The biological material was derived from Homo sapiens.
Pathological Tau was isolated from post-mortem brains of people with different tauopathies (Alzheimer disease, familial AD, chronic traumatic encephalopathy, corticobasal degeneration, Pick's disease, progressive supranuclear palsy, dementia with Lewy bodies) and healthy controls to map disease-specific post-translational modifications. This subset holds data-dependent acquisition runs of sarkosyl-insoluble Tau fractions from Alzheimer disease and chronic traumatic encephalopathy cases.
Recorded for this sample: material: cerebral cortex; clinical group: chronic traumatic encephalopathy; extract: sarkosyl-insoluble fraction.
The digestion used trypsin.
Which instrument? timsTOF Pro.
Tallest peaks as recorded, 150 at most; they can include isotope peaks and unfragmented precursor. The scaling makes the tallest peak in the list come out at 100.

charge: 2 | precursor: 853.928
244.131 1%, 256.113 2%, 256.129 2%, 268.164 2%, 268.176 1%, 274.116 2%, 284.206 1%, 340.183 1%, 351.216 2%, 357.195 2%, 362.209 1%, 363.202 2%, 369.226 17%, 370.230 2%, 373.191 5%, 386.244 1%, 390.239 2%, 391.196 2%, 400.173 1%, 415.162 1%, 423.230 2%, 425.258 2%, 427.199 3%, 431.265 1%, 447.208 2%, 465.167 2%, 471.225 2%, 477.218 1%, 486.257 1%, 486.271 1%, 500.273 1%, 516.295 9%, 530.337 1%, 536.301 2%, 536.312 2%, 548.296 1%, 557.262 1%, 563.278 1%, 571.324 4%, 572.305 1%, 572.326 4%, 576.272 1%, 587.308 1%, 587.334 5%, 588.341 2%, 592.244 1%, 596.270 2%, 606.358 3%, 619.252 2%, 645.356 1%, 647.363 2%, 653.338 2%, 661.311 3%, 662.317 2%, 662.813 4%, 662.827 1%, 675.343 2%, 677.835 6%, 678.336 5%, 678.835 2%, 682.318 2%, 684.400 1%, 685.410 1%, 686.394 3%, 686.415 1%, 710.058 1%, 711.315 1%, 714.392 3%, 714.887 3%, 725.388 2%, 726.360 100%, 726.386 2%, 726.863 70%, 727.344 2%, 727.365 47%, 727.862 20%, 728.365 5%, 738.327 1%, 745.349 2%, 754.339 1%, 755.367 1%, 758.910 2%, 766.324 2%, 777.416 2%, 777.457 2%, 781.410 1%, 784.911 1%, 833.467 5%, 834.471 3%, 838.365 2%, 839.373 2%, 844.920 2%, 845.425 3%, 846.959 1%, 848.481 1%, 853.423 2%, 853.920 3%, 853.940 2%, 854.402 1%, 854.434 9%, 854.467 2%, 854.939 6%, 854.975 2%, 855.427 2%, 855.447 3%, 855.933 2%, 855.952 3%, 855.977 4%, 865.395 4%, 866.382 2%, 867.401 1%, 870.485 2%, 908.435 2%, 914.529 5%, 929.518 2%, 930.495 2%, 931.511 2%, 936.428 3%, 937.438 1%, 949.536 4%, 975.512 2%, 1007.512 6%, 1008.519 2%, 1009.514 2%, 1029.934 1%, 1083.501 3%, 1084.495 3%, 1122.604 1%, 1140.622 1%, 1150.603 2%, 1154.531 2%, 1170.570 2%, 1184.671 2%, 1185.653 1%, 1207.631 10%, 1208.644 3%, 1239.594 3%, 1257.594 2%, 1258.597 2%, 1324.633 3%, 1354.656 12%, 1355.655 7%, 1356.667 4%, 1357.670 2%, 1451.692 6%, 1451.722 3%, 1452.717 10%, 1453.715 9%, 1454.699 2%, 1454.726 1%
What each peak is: 369.226 -> y3 +PPR; 516.295 -> y4 +F; 587.334 -> y5 +A; 686.394 -> y6 +V; 833.467 -> y7 +F; 1007.512 -> y8 +C[Propionamide]; 1170.570 -> y9 +Y; 1257.594 -> y10 +S; 1354.656 -> y11 +P; 677.835 -> y11++; 1451.722 -> y12 +P; 726.360 -> y12++; 256.129 -> b3 +[Acetyl]-AAA; 351.216 -> y3-H2O; 1239.594 -> y10-H2O; 682.318 -> b7-H2O; 844.920 -> precursor-H2O++; 845.425 -> precursor-NH3++; 853.920 -> precursor++; 619.252 -> internal PPSYC[Propionamide]; 766.324 -> internal PPSYC[Propionamide]F; 370.230 -> y3 13C; 588.341 -> y5 13C; 678.336 -> y11++ 13C; 678.835 -> y11++ 13C2; 726.863 -> y12++ 13C; 727.365 -> y12++ 13C2; 727.862 -> y12++ 13C3; 834.471 -> y7 13C; 1008.519 -> y8 13C; 1258.597 -> y10 13C; 1355.655 -> y11 13C; 1356.667 -> y11 13C2; 1357.670 -> y11 13C3
Proposed peptides:
#1 [Acetyl]-AAAPPSYC[Propionamide]FVAFPPR [99%]
Elemental formula: C81H115N19O20S; Calculated mass: 1705.8286 Da; Intensity explained: 57%; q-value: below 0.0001; Protein: Secernin-1 (SCRN1, Q12765); Location: 2-16; Residues the ladder does not order: A1-A3, P13-R15